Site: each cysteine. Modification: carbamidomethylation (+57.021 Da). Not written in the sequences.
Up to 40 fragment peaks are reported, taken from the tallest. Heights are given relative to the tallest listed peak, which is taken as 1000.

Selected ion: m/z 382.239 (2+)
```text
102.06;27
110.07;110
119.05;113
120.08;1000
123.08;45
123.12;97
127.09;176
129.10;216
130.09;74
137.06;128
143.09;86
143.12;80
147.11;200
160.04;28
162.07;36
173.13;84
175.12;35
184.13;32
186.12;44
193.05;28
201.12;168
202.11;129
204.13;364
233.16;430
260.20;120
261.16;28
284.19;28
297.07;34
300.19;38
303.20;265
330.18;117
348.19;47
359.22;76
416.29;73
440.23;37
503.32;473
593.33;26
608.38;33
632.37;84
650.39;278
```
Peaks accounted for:
147.11 y1
204.13 y2
303.20 y3
416.29 y4
503.32 y5
650.39 y6
261.16 b2
348.19 b3
129.10 y1-H2O
130.09 y1-NH3
186.12 y2-H2O
632.37 y6-H2O
330.18 b3-H2O
233.16 a2
173.13 internal SL-CO
201.12 internal SL
300.19 internal SLV
120.08 immonium F
Ranked matches:
#1 LFSLVGK	0.99
Modified residues: none; Calculated monoisotopic mass: 762.4640 Da; Share of listed intensity explained: 73%; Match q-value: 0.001; From protein: Midasin (mdn1, Q869L3); Position in protein: 1420-1426; Organism: Dictyostelium discoideum; Observed mass: 762.463 Da

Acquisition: Species listed for the study: Dictyostelium discoideum and Salmonella enterica subsp. enterica serovar Typhimurium str. 14028S. Conditions of this sample: fraction: gel slice 1. Proteins were cut into peptides with trypsin. Fragmentation was carried out by HCD, with Q Exactive as the instrument.